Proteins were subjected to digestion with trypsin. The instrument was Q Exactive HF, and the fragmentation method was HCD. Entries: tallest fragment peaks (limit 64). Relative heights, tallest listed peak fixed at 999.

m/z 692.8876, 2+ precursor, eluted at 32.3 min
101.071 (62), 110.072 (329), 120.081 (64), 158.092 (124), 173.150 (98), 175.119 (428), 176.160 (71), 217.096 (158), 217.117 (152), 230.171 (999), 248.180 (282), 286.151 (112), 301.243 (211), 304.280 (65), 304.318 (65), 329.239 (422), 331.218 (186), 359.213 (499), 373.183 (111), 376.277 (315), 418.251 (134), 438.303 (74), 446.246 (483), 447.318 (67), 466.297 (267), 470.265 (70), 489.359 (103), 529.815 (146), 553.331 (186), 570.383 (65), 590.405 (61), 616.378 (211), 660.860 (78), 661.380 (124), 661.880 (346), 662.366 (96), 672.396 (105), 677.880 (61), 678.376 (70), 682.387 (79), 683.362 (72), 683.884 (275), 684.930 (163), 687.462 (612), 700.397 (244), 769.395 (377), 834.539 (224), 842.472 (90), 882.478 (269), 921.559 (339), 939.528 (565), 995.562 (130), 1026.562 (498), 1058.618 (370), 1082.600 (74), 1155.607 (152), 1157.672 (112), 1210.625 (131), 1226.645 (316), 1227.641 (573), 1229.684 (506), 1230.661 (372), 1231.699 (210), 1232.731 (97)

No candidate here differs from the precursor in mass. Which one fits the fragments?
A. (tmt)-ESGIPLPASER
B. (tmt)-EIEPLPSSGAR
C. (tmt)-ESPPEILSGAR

(tmt)-ESPPEILSGAR (C). Matching the b and y ions to the spectrum gives 6 for A, 5 for B and 12 for C.

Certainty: 0.99
Interpreted peaks: 175.119 is y1 +R, 616.378 is y6, 842.472 is y8 +PE, 939.528 is y9 +P, 470.265 is y9²⁺, 1026.562 is y10 +S, 359.213 is b1 +(tmt)-E, 446.246 is b2 +S, 769.395 is b5 +PPE, 882.478 is b6 +I, 995.562 is b7 +L, 1082.600 is b8 +S, 158.092 is y1-NH3, 286.151 is y3-NH3, 373.183 is y4-NH3, 331.218 is a1, 418.251 is a2, 683.884 is precursor-H2O²⁺, 230.171 is whole tag